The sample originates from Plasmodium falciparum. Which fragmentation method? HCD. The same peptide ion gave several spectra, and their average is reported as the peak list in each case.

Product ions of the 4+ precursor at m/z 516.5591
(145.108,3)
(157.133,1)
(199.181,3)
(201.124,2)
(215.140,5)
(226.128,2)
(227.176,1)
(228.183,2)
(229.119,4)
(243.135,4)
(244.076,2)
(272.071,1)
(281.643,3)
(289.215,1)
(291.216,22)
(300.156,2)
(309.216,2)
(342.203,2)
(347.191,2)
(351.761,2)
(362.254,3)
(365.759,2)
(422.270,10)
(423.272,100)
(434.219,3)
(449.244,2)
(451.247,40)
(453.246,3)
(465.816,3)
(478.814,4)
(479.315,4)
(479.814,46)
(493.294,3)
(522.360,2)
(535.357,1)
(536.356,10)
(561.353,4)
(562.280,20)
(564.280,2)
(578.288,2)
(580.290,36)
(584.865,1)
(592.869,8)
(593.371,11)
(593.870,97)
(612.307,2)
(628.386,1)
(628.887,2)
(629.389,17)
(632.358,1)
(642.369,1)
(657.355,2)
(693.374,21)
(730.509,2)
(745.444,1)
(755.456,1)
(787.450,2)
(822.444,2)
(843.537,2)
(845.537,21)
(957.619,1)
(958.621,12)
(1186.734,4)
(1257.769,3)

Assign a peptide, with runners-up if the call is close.
[iTRAQ4plex]-K[iTRAQ4plex]LSLDIIDAIIEC[Carbamidomethyl]K[iTRAQ4plex]
Estimated confidence: 0.99

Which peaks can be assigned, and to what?
tag ion 145.108, int II-CO 199.181, int LS 201.124, int IE-CO 215.140, y2 2+ 226.128, int II 227.176, int LD 229.119, int IE 243.135, y3-H2O 2+ 281.643, y1 291.216, int IDA 300.156, b3 2+ 309.216, int LDI 342.203, y4 2+ 347.191, b4 2+ 365.759, b5 2+ 423.272, y2-NH3 434.219, y2 451.247, b6 2+ 479.814, b7 2+ 536.356, y3-H2O 562.280, y3 580.290, b8-H2O 2+ 584.865, b8 2+ 593.870, b9 2+ 629.389, y4 693.374, b4 730.509, b5 845.537, b6 958.621, b8 1186.734, b9 1257.769